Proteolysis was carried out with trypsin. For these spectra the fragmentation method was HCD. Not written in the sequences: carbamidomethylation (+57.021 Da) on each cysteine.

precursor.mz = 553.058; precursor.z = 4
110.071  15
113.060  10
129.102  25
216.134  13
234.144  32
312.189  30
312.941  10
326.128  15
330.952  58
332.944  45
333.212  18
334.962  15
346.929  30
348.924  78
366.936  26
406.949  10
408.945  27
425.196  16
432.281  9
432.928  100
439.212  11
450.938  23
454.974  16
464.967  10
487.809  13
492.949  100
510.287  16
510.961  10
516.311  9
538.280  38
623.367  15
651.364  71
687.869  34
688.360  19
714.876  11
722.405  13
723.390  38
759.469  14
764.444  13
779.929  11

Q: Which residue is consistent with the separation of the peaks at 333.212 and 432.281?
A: That is a gap of 99.069, so it matches valine (V) (residue mass 99.068).

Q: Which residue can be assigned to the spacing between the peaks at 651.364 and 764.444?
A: Delta = 113.080; match: leucine or isoleucine (L/I) (residue mass 113.084).

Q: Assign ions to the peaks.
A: y2 +SK at 234.144 | y3 +V at 333.212 | y4 +V at 432.281 | y7 +AKQ at 759.469 | y9++ +SK at 487.809 | y13++ at 687.869 | y14++ +A at 723.390 | y15++ +I at 779.929 | b4 at 439.212 | b5 +V at 538.280 | b6 +I at 651.364 | b7 +I at 764.444 | y1-H2O at 129.102 | y2-H2O at 216.134 | y14-NH3++ at 714.876 | a5 at 510.287 | a6 at 623.367 | int. GMH at 326.128 | int. GMHV at 425.196 | imm H at 110.071

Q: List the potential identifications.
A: {"LGMHVIIAGNNDSKAKQVVSK": "99%"}

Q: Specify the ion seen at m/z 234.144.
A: You are looking at y2 at m/z 234.144, which corresponds to the last 2 residues (SK), charge 1+.

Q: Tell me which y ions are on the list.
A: y2, y3, y4, y7, y9, y13, y14 and y15.